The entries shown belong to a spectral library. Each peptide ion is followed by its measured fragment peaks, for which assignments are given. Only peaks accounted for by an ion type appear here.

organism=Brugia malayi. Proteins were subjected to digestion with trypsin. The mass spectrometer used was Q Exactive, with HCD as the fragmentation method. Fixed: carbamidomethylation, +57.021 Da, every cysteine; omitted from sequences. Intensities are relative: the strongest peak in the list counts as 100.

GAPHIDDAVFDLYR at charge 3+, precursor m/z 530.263
101.07; 7 a2 / 110.07; 16 imm(H) / 120.08; 100 imm(F) / 136.08; 23 imm(Y) / 158.09; 8 y1-NH3 / 175.12; 22 y1 / 201.12; 9 int(ID-CO) / 207.12; 9 int(PH-CO) /
229.12; 5 int(ID) / 235.12; 24 int(PH) / 263.10; 9 int(FD) / 321.15; 9 y2-NH3 / 338.18; 6 y2 / 451.26; 26 y3 / 566.29; 24 y4 / 578.26; 8 int(PHIDD) /
706.31; 5 b7 / 713.36; 36 y5 / 777.35; 27 b8 / 876.42; 11 b9
Confidence in the match: 99%

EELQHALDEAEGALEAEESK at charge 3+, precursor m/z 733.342
101.07; 19 imm(Q) / 102.05; 100 a1 / 110.07; 85 imm(H) / 129.10; 50 y1-H2O / 130.09; 22 y1-NH3 / 147.11; 26 y1 / 173.09; 36 y3-H2O²⁺ / 183.08; 20 int(EA-H2O) /
187.07; 22 int(EG) / 201.09; 64 int(EA) / 209.10; 27 int(HA) / 215.14; 22 int(EL-CO) / 231.10; 24 a2 / 234.14; 58 y2 / 241.08; 33 b2-H2O / 242.15; 21 int(LQ) /
243.13; 39 int(EL) / 245.08; 26 int(DE) / 258.11; 27 int(AEG) / 259.09; 40 b2 / 345.18; 44 y3-H2O / 363.19; 24 y3 / 437.21; 23 int(HALD) / 563.26; 72 y5 /
619.28; 21 b5-H2O / 674.30; 19 y6-H2O / 690.32; 29 b6-H2O / 692.31; 76 y6 / 803.40; 20 b7-H2O / 805.39; 68 y7 / 876.43; 27 y8 / 933.45; 79 y9 /
936.44; 21 b8 / 1062.49; 22 y10
Confidence in the match: 99%

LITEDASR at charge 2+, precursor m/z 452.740
102.05; 2 imm(E) / 112.09; 2 imm(R-NH3) / 158.09; 9 y1-NH3 / 159.08; 2 int(AS) / 175.12; 16 y1 / 199.18; 76 a2 / 203.10; 8 int(TE-CO) / 227.17; 21 b2 /
231.10; 9 int(TE) / 245.12; 7 y2-NH3 / 262.15; 2 y2 / 316.16; 2 y3-NH3 / 328.11; 2 int(TED-H2O) / 333.19; 28 y3 / 346.12; 7 int(TED) / 396.20; 2 y7²⁺ /
443.73; 10 parent-H2O²⁺ / 448.21; 15 y4 / 577.26; 12 y5 / 678.30; 100 y6 / 773.37; 2 y7-H2O / 791.39; 8 y7
Confidence in the match: 99%

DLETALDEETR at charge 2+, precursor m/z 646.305
102.05; 9 imm(E) / 145.10; 3 int(TA-CO) / 158.09; 5 y1-NH3 / 173.09; 4 int(TA) / 175.12; 10 y1 / 201.12; 100 a2 / 213.09; 9 int(ET-H2O) / 229.12; 31 b2 /
231.10; 4 int(ET) / 245.08; 6 int(DE) / 259.14; 5 y2-NH3 / 276.16; 20 y2 / 358.16; 9 b3 / 401.20; 2 int(TALD) / 405.21; 5 y3 / 441.19; 5 b4-H2O /
459.20; 4 b4 / 512.23; 8 b5-H2O / 530.24; 4 b5 / 534.25; 18 y4 / 637.29; 5 parent-H2O²⁺ / 649.27; 27 y5 / 762.36; 29 y6 / 833.39; 20 y7 /
934.44; 29 y8 / 1045.47; 5 y9-H2O / 1063.48; 15 y9
Confidence in the match: 99%